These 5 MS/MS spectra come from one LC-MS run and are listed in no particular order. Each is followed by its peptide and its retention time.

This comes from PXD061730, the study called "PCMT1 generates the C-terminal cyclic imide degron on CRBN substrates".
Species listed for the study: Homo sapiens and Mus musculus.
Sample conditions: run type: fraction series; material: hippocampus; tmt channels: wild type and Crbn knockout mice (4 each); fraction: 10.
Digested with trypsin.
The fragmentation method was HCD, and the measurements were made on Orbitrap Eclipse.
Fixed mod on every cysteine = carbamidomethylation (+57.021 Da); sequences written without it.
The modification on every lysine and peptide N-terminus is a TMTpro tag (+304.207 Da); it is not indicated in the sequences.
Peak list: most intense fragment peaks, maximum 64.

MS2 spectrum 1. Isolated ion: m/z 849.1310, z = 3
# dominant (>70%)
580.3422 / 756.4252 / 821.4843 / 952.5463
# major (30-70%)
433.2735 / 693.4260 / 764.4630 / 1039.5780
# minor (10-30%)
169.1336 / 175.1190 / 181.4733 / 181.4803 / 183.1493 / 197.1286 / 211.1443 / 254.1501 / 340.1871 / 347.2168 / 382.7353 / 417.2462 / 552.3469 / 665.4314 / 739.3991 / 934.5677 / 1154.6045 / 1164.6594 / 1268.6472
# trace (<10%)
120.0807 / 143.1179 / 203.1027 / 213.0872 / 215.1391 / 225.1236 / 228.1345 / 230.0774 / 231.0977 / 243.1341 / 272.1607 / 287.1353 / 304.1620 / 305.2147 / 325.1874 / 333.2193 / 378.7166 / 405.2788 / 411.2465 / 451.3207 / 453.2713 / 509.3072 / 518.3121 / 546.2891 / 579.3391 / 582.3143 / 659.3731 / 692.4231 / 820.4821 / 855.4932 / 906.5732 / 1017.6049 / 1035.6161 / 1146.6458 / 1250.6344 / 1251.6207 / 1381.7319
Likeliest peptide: QFIAGLTELNDSPVPLELER [very high]
Annotated peaks:
ion	m/z
F immonium	120.0807
internal-PV-CO	169.1336
y1	175.1190
internal-PL-CO	183.1493
internal-PV	197.1286
internal-TE-CO	203.1027
internal-PL	211.1443
internal-TE-H2O	213.0872
internal-LT	215.1391
internal-EL-H2O	225.1236
internal-LN	228.1345
internal-ND	230.0774
internal-TE	231.0977
internal-EL	243.1341
internal-GLT-H2O	254.1501
internal-GLT	272.1607
y2-NH3	287.1353
y2	304.1620
tag ion	305.2147
internal-PLE	340.1871
y6++	378.7166
a1	405.2788
y3	417.2462
b1	433.2735
internal-PLEL	453.2713
y4	546.2891
a2	552.3469
b2	580.3422
internal-PLELE	582.3143
y5	659.3731
a3	665.4314
b3	693.4260
y6-NH3	739.3991
y6	756.4252
b4	764.4630
b5	821.4843
y7	855.4932
a6	906.5732
b6	934.5677
y8	952.5463
b7-H2O	1017.6049
b7	1035.6161
y9	1039.5780
b8-H2O	1146.6458
y10	1154.6045
b8	1164.6594
y11-H2O	1250.6344
y11-NH3	1251.6207
y11	1268.6472
y12	1381.7319
Eluted at 155.7 min

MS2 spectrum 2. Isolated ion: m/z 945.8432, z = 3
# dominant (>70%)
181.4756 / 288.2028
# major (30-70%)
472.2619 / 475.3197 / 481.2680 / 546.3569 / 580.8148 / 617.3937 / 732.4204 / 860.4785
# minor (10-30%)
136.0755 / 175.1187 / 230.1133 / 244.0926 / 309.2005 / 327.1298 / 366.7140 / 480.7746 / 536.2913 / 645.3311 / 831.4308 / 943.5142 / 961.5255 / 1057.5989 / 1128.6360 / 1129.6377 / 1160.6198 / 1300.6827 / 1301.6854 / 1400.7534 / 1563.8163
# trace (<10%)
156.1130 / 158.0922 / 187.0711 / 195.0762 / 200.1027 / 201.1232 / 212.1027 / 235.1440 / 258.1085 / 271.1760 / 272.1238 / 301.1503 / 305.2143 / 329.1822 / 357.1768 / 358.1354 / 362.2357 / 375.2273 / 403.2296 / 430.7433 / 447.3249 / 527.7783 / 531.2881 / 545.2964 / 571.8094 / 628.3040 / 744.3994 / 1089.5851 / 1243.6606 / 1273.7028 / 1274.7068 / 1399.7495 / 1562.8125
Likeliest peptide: GLAADQTQALYVGDAILSVNGADLR [very high]
Annotated peaks:
ion	m/z
Y immonium	136.0755
y1-NH3	158.0922
y1	175.1187
internal-AD	187.0711
internal-QA	200.1027
internal-LS	201.1232
internal-QT-H2O	212.1027
internal-QT	230.1133
internal-DQ	244.0926
internal-AAD	258.1085
y2-NH3	271.1760
internal-VGD	272.1238
y2	288.2028
internal-TQA	301.1503
tag ion	305.2143
internal-GDAI	357.1768
internal-NGAD	358.1354
b1	362.2357
y3	403.2296
a2	447.3249
b2	475.3197
y5	531.2881
b3	546.3569
b4	617.3937
y6-NH3	628.3040
y6	645.3311
b5	732.4204
y7	744.3994
y8	831.4308
b6	860.4785
b7-H2O	943.5142
b7	961.5255
y10	1057.5989
b8	1089.5851
y11	1128.6360
y11 iso1	1129.6377
b9	1160.6198
y12	1243.6606
b10	1273.7028
b10 iso1	1274.7068
y13	1300.6827
y13 iso1	1301.6854
y14	1399.7495
y15	1562.8125
Eluted at 155.2 min

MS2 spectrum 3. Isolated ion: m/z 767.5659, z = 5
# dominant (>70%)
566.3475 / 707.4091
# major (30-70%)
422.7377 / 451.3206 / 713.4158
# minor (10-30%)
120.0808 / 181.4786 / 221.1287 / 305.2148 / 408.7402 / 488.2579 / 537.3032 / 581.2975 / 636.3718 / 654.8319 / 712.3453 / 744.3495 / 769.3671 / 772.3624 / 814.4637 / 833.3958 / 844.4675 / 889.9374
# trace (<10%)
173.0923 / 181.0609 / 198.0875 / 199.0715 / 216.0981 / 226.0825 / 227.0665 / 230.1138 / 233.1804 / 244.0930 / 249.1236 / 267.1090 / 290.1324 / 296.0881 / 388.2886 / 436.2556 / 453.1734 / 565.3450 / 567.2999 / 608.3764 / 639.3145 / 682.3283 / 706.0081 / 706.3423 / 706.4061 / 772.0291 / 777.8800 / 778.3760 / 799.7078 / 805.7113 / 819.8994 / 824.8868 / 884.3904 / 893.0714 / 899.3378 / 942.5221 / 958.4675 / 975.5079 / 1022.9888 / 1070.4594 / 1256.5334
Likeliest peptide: MTVAHMWFDNQIHEADTTEDQSGATFDK [very high]
Annotated peaks:
ion	m/z
F immonium	120.0808
internal-AT	173.0923
internal-QS-H2O	198.0875
internal-QS	216.0981
internal-TF-CO	221.1287
internal-GAT	230.1138
internal-DQ	244.0930
internal-TF	249.1236
internal-HE	267.1090
tag ion	305.2148
b5++	422.7377
b1	436.2556
y1	451.3206
internal-HEAD	453.1734
b6++	488.2579
b2	537.3032
y2	566.3475
b7++	581.2975
a3	608.3764
b3	636.3718
b13+++	639.3145
b8++	654.8319
b14+++	682.3283
b15+++	706.0081
b15+++ iso1	706.3423
b4	707.4091
b9++	712.3453
y3	713.4158
b16+++	744.3495
b10++	769.3671
y4	814.4637
b11-NH3++	824.8868
b11++	833.3958
b5	844.4675
b12++	889.9374
b20+++	893.0714
y6	942.5221
b13++	958.4675
b6	975.5079
b14++	1022.9888
Eluted at 143.9 min

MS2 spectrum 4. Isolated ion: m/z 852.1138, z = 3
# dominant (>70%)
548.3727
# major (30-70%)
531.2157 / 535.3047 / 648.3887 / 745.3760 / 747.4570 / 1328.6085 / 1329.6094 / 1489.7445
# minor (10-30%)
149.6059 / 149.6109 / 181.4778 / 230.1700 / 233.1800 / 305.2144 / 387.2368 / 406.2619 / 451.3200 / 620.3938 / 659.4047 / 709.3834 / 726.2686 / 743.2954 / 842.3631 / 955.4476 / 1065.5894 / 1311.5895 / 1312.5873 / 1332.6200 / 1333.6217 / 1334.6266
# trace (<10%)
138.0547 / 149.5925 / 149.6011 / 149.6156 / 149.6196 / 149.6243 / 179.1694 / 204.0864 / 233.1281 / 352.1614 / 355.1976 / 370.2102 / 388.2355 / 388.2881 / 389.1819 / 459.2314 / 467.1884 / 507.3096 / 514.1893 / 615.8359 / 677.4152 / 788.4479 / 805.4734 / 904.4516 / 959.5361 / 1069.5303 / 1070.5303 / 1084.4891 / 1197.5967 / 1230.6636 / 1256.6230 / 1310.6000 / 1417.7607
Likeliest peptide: TEIVPDRDGSDPYQEPK [very high]
Annotated peaks:
ion	m/z
tag ion	305.2144
internal-PYQ	389.1819
b1	406.2619
y1	451.3200
a2	507.3096
b2	535.3047
y2	548.3727
b8++	615.8359
a3	620.3938
b3	648.3887
y3-H2O	659.4047
y3	677.4152
b11++	745.3760
b4	747.4570
y4-NH3	788.4479
y4	805.4734
b6	959.5361
y6	1065.5894
b8	1230.6636
b11	1489.7445
Eluted at 91.6 min

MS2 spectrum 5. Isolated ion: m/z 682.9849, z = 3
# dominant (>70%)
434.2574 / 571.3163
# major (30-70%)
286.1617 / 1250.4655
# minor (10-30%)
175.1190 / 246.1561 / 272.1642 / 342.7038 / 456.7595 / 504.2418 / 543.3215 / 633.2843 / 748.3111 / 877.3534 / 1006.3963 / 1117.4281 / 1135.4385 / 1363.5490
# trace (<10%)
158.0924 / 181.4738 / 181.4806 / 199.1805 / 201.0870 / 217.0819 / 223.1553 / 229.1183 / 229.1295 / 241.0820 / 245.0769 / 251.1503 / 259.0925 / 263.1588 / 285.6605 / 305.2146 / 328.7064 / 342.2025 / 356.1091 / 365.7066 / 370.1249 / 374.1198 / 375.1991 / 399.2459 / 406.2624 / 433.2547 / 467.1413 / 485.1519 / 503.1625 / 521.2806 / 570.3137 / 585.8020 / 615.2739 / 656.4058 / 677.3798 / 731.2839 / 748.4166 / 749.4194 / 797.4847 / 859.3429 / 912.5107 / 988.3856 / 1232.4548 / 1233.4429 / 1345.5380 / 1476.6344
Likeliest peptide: EHLLDEEEDEEEAR [very high]
Annotated peaks:
ion	m/z
y1-NH3	158.0924
y1	175.1190
internal-EA	201.0870
internal-DE-CO	217.0819
internal-HL-CO	223.1553
internal-LD	229.1183
y2-NH3	229.1295
internal-EE-H2O	241.0820
internal-DE	245.0769
y2	246.1561
internal-HL	251.1503
internal-EE	259.0925
b2++	286.1617
tag ion	305.2146
internal-LLD	342.2025
b3++	342.7038
internal-DEE-H2O	356.1091
internal-DEE	374.1198
y3	375.1991
b4++	399.2459
a1	406.2624
b1	434.2574
b5++	456.7595
internal-DEEE	503.1625
y4	504.2418
b6++	521.2806
a2	543.3215
b2	571.3163
b7++	585.8020
y5-H2O	615.2739
y5	633.2843
a3	656.4058
y6-NH3	731.2839
y6	748.3111
b4	797.4847
y7-H2O	859.3429
y7	877.3534
b5	912.5107
y8-H2O	988.3856
y8	1006.3963
y9-H2O	1117.4281
y9	1135.4385
y10-H2O	1232.4548
y10-NH3	1233.4429
y10	1250.4655
y11-H2O	1345.5380
y11	1363.5490
y12	1476.6344
Eluted at 79.5 min